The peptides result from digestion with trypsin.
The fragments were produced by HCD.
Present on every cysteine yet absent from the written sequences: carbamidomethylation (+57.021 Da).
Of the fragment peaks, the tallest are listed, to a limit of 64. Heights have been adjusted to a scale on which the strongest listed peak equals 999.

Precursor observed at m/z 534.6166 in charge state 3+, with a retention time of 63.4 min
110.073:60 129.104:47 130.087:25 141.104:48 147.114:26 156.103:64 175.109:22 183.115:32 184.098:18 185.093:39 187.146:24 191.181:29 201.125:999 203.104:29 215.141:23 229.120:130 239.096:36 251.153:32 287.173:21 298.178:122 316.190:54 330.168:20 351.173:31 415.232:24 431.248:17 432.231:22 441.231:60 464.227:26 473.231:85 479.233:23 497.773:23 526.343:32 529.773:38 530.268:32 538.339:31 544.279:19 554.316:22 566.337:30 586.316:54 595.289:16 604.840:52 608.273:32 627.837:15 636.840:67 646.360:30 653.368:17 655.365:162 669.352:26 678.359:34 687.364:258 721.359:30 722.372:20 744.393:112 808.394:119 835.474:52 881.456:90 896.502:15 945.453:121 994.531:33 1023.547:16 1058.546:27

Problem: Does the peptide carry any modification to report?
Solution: Yes, the peptide has oxidation on M13.

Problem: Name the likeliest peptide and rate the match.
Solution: DITTLLHSLEQGM[Oxidation]K
ID confidence: 0.99

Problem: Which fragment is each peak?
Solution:
immonium H	110.073
y1-H2O	129.104
y1-NH3	130.087
y1	147.114
int TT-CO	175.109
int TT-H2O	185.093
int IT-CO	187.146
a2	201.125
int TT	203.104
int IT	215.141
b2	229.120
int LH	251.153
y3-CH4SO	287.173
int ITT-H2O	298.178
int ITT	316.190
b3	330.168
y3	351.173
y4-CH4SO	415.232
y8-CH4SO^2	441.231
y8-H2O^2	464.227
y8^2	473.231
y4	479.233
y9-CH4SO^2	497.773
y9^2	529.773
y5-CH4SO	544.279
y10-CH4SO^2	554.316
y10^2	586.316
y11-CH4SO^2	604.840
y5	608.273
y11-H2O^2	627.837
y11^2	636.840
y12-CH4SO^2	655.365
y12-H2O^2	678.359
y12^2	687.364
y6	721.359
y7-CH4SO	744.393
y7	808.394
y8-CH4SO	881.456
y8	945.453
y9	1058.546

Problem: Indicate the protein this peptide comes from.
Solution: E3 ubiquitin-protein ligase TRIM69 (TRIM69, Q86WT6), residues 272 to 285.

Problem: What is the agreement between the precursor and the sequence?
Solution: The calculated m/z comes out at 534.6116, for an error of +9.3 ppm.

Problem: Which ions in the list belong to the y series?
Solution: y1, y3, y4, y5, y6, y7, y8, y9, y10, y11 and y12.

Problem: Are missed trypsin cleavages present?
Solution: Count: 0.